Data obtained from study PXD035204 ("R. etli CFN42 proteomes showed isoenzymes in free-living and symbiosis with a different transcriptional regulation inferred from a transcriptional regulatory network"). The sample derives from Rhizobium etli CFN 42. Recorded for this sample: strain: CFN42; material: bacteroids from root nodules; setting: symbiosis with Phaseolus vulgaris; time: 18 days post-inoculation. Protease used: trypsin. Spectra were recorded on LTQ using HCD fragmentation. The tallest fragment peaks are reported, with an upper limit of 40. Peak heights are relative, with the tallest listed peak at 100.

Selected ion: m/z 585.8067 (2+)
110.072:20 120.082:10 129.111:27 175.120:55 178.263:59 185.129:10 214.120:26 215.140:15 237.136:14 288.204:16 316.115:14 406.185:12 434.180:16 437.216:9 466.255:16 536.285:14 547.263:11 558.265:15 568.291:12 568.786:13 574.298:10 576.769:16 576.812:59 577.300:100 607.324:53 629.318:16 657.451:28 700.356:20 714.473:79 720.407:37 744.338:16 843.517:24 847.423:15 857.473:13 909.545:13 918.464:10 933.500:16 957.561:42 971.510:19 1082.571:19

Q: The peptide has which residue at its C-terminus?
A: Arginine [R].

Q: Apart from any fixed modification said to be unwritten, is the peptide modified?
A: No, none to report.

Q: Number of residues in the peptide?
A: The peptide has 10 residues.

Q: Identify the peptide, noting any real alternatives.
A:
1. QANHLAVFDR: confident, 99%

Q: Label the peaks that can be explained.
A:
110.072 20 imm H
120.082 10 imm F
129.111 27 ?
175.120 55 y1
178.263 59 ?
185.129 10 ?
214.120 26 ?
215.140 15 ?
237.136 14 ?
288.204 16 ?
316.115 14 ?
406.185 12 ?
434.180 16 b4-NH3
437.216 9 y3
466.255 16 ?
536.285 14 y4
547.263 11 b5-NH3
558.265 15 ?
568.291 12 ?
568.786 13 ?
574.298 10 ?
576.769 16 ?
576.812 59 ?
577.300 100 p-NH3^2
607.324 53 y5
629.318 16 ?
657.451 28 ?
700.356 20 ?
714.473 79 ?
720.407 37 y6
744.338 16 ?
843.517 24 ?
847.423 15 ?
857.473 13 y7
909.545 13 ?
918.464 10 ?
933.500 16 ?
957.561 42 ?
971.510 19 y8
1082.571 19 ?

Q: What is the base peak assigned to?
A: m/z 577.300 is p-NH3^2: the whole peptide after loss of ammonia.

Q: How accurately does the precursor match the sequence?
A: We calculate m/z 585.8044, so the error is +4.0 ppm.